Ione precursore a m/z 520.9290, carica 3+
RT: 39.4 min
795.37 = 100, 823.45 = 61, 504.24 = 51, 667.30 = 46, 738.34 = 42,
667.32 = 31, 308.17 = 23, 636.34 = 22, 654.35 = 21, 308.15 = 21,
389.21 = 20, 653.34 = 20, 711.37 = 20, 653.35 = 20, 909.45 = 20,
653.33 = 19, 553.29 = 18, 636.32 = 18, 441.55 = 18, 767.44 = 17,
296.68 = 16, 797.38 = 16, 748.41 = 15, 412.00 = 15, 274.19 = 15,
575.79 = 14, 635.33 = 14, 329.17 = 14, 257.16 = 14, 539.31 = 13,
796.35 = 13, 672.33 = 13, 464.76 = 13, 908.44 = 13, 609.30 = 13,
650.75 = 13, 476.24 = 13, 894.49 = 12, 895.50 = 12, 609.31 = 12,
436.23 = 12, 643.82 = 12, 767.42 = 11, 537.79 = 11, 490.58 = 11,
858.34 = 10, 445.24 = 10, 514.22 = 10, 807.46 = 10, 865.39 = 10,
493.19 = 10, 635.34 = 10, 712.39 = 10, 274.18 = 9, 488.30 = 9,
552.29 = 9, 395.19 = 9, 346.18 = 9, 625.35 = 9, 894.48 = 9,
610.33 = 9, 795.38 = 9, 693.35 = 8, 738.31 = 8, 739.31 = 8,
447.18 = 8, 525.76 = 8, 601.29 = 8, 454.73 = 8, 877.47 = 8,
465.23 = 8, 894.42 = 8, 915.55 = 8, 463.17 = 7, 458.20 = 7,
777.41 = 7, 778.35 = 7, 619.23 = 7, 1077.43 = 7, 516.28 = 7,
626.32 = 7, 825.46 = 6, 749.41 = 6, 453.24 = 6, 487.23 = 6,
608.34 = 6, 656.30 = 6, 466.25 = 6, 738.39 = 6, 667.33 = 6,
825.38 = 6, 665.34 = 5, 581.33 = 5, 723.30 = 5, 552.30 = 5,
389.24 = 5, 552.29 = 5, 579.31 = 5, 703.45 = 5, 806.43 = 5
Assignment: VAHPFTIGAYDDVR - 99%
Modified residues: none | Molecular formula: C71H105N19O21 | Matched intensity: 36% | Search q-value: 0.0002 | Protein's organism: Candidatus Lokiarchaeum | Observed mass: 1559.765 Da
Fragment annotation: 257.16: y2-NH3, 274.19: y2, 308.17: b3, 346.18: internal-PFT, 389.21: y3, 454.73: y8²⁺, 493.19: internal-YDDV, 504.24: y4, 516.28: internal-PFTIG, 552.29: b5, 635.33: b6-H2O, 653.34: b6, 667.30: y5, 738.34: y6, 748.41: b7-H2O, 778.35: y7-NH3, 795.37: y7, 823.45: b8, 894.48: b9, 908.44: y8

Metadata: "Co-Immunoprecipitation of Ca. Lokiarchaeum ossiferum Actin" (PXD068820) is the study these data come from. Source species: Candidatus Lokiarchaeum ossiferum. Sample details: material: formaldehyde-crosslinked cell lysate; treatment: anti-Lokiactin antibody pull-down; extract: immunoprecipitation, on-bead digest. The enzyme used for digestion was trypsin. Instrument: timsTOF HT.